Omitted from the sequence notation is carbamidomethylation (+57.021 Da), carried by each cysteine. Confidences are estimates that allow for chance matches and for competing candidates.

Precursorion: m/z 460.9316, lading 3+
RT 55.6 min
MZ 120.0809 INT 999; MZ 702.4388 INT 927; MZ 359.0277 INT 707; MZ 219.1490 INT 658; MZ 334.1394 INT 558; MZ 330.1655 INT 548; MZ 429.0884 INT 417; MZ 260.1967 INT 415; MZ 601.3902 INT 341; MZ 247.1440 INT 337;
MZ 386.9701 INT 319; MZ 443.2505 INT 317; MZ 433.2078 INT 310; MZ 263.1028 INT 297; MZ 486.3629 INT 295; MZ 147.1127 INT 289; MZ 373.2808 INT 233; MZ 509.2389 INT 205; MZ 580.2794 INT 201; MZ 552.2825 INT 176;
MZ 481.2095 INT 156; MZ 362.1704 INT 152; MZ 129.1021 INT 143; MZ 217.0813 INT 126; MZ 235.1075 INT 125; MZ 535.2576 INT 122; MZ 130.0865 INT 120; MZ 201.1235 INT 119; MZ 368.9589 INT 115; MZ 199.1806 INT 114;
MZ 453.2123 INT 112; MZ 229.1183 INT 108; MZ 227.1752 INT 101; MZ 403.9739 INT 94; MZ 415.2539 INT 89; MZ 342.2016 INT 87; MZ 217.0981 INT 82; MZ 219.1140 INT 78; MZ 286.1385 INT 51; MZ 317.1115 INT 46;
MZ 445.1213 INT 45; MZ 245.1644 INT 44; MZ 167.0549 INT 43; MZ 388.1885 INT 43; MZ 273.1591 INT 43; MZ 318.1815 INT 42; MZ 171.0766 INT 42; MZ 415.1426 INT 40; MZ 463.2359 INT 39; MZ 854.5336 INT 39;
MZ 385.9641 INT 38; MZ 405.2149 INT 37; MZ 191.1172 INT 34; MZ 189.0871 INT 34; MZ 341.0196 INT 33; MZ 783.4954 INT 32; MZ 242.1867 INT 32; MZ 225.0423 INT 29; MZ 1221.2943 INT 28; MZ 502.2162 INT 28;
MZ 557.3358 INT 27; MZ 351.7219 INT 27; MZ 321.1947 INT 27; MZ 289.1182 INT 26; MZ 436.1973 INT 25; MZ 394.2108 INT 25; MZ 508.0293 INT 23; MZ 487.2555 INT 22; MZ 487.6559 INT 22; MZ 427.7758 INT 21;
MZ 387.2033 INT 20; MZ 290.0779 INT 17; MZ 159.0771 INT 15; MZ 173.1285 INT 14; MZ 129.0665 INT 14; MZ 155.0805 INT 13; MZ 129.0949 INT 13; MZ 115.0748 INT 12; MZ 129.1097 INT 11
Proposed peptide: FVFDAVTDIIIK
ID confidence: almost certain
Formula: C67H105N13O18
Intensity explained: 72%
Residues the ladder does not order: F1-V2
Labelled peaks:
  120.0809 imm. F
  129.1021 y1-H2O
  130.0865 y1-NH3
  147.1127 y1
  173.1285 int VT-CO
  189.0871 int TD-CO
  199.1806 int II-CO
  201.1235 int VT
  217.0813 int TD
  219.1490 a2
  227.1752 int II
  229.1183 int DI
  235.1075 int FD-CO
  242.1867 y2-H2O
  247.1440 b2
  260.1967 y2
  263.1028 int FD
  286.1385 int DAV
  330.1655 int TDI
  334.1394 int FDA
  342.2016 int DII
  351.7219 y6(2+)
  362.1704 int VFD
  373.2808 y3
  394.2108 b3
  433.2078 int VFDA
  443.2505 int TDII
  486.3629 y4
  509.2389 b4
  552.2825 a5
  580.2794 b5
  601.3902 y5
  702.4388 y6
  783.4954 y7-H2O
  854.5336 y8-H2O

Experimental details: The material is from Homo sapiens. Enzyme used for proteolysis: trypsin. The data were collected using HCD fragmentation.